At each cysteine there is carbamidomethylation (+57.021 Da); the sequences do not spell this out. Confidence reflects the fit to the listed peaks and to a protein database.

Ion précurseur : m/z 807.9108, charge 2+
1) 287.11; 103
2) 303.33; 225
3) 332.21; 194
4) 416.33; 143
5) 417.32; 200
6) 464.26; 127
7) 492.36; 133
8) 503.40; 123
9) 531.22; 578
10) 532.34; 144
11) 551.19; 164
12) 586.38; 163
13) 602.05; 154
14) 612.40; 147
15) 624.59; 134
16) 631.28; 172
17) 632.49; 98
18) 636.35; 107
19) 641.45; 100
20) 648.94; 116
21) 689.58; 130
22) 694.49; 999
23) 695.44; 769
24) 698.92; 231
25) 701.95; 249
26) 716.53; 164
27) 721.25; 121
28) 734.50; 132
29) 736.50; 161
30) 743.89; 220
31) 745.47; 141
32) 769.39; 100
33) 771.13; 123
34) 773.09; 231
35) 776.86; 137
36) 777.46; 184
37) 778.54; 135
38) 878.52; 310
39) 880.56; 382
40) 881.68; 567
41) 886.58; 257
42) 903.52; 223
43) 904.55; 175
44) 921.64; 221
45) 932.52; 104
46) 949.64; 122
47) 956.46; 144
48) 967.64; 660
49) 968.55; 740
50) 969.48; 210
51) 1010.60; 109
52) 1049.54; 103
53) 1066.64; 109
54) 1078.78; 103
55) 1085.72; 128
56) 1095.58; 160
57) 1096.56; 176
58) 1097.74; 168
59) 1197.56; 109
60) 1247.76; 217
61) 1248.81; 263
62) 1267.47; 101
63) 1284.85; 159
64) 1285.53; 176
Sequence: ALFSTQSSVYDIQR
Estimated probability: 0.99
PTMs: none
Molecular formula: C71H111N19O24
Error: +1.3 ppm
Residues the ladder does not order: A1-F3, S4-T5, S8-V9, Q13-R14
Fragment ions: 303.33 y2 +QR, 416.33 y3 +I, 531.22 y4 +D, 694.49 y5 +Y, 880.56 y7 +SV, 967.64 y8 +S, 1095.58 y9 +Q, 332.21 b3 +ALF, 921.64 b9, 949.64 y8-18, 903.52 b9-18, 1066.64 b10-18, 492.36 a5, 532.34 y4+i

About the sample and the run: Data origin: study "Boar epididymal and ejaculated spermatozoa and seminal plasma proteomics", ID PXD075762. Derived from Sus scrofa domesticus. Sample conditions: strain: Pietrain; material: epididymal spermatozoa; health: mature fertile; fraction: gel band 19; extract: SDS extraction, SDS-PAGE in-gel tryptic digest. Digested with trypsin. Measured on LTQ Orbitrap Velos (CID). Fragment masses are of low resolution, good to about 0.5 m/z.